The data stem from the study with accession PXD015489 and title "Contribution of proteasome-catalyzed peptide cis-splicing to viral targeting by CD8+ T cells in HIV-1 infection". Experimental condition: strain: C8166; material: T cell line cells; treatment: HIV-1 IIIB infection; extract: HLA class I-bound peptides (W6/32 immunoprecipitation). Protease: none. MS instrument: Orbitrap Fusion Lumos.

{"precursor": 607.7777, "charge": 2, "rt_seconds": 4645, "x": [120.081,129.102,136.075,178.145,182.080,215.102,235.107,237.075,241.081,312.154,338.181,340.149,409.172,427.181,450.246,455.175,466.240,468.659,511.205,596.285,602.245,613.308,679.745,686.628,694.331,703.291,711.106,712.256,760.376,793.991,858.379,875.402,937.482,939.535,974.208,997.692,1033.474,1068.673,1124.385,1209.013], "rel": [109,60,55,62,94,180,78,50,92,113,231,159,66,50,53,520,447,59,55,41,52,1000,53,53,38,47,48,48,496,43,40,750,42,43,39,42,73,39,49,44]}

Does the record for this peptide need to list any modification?
Yes, the peptide bears cyclisation to pyroglutamate on the N-terminus.

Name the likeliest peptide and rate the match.
(pyro)-QEVDFFQRY
Certainty: near certain

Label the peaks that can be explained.
y1 182.080 | y2 338.181 | y3 466.240 | y4 613.308 | y5 760.376 | y6 875.402 | b2 241.081 | b3 340.149 | b4 455.175 | b5 602.245 | b8 1033.474 | y4-NH3 596.285 | y6-NH3 858.379 | a3 312.154 | a4 427.181 | internal VD 215.102 | imm F 120.081 | imm Y 136.075